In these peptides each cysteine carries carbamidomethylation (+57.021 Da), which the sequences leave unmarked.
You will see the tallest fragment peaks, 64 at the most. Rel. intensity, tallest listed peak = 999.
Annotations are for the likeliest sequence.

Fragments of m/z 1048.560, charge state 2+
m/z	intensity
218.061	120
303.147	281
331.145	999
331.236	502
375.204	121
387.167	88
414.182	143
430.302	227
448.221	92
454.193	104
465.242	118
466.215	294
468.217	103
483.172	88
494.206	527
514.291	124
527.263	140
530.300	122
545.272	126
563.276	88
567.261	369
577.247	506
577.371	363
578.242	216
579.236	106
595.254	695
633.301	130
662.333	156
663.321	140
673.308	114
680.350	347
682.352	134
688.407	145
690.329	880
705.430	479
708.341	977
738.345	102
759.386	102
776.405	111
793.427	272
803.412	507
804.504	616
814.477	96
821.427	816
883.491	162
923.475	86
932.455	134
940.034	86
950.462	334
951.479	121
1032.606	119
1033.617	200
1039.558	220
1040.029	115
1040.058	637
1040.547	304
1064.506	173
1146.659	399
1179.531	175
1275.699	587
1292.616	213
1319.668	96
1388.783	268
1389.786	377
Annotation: b3 (331.145); b6 (708.341); b6-18 (690.329); b7 (821.427); b5 (595.254); prec-17(2+) (1040.058); y7 (804.504); y11 (1275.699); b4 (494.206); b7-18 (803.412); b5-18 (577.247); y3 (331.236); y6 (705.430); y10 (1146.659); y12+i (1389.786); a5 (567.261); y5 (577.371); b8 (950.462); a4 (466.215); a3 (303.147); a7 (793.427); y12 (1388.783); y4 (430.302); prec-18(2+) (1039.558); b11 (1292.616); b10 (1179.531); b9 (1064.506); y15(2+) (883.491); y6-17 (688.407); b8-18 (932.455); int VQF (375.204); b2 (218.061); y9 (1032.606); y16(2+) (940.034)
Hits:
1. CGLYTLLENDIVQFVIAK (firm)
Calculated mass: 2095.1024 Da | Bond coverage: 14 of 17 | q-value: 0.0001 | Residues whose order the peaks leave open: C1-G2, I16-K18

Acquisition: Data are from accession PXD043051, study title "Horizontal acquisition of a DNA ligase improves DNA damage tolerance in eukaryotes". Sample source (organism): Adineta vaga. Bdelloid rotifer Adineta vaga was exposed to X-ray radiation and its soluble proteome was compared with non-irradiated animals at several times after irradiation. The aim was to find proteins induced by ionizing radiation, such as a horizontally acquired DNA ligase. Protease used: trypsin. Data were collected on timsTOF Pro.